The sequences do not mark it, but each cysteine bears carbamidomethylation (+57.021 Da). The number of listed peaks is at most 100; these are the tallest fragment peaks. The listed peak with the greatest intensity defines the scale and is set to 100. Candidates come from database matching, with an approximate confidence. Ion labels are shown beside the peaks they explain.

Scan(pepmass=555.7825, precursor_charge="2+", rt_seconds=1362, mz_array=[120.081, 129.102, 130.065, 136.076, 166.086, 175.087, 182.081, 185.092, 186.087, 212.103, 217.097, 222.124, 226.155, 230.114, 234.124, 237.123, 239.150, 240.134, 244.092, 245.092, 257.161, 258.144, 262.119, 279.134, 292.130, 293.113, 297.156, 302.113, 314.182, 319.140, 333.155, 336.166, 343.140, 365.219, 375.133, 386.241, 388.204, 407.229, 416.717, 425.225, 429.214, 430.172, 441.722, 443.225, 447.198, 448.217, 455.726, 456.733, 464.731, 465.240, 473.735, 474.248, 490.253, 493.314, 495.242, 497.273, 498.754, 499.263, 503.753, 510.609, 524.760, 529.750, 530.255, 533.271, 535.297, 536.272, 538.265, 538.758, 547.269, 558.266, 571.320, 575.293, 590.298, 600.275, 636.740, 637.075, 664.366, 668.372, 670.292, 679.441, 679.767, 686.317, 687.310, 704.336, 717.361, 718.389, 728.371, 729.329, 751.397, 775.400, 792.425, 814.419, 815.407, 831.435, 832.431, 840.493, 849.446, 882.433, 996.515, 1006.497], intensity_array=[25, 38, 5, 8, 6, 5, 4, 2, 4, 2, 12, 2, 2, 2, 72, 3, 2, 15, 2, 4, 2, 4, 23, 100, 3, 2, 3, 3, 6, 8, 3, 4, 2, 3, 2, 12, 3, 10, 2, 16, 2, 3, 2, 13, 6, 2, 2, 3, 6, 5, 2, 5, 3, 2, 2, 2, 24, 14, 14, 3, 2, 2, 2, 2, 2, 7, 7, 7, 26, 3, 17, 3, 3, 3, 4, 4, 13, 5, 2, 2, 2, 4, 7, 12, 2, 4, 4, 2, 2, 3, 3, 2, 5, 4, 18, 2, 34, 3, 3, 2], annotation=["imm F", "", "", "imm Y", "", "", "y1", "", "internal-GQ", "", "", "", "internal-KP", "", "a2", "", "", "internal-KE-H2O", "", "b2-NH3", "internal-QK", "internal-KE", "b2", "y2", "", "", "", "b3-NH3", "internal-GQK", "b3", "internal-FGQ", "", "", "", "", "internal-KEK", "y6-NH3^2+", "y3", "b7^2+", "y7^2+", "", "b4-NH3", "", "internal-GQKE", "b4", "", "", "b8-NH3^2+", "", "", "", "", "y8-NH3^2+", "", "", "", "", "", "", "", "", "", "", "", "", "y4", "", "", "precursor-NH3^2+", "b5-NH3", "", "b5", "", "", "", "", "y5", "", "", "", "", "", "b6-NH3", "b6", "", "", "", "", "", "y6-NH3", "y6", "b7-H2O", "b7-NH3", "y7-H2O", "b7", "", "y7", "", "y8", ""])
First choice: NFGQKEKPY
Certainty: near certain
Molecular formula: C51H75N13O15; Theoretical neutral mass: 1109.5506 Da; Explained intensity: 64%; Cleavages seen: 8 of 8; Protein match: Heterogeneous nuclear ribonucleoprotein U (HNRNPU, Q00839); Residues: 458-466; Stretches of unproven order: none

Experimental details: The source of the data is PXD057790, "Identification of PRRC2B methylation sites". This one is from Homo sapiens. The sample: strain: HEK 293T; extract: chymotrypsin digest. The protein sample was treated with chymotrypsin for digestion. The peptide ions were fragmented by HCD; the mass spectrometer was Q Exactive.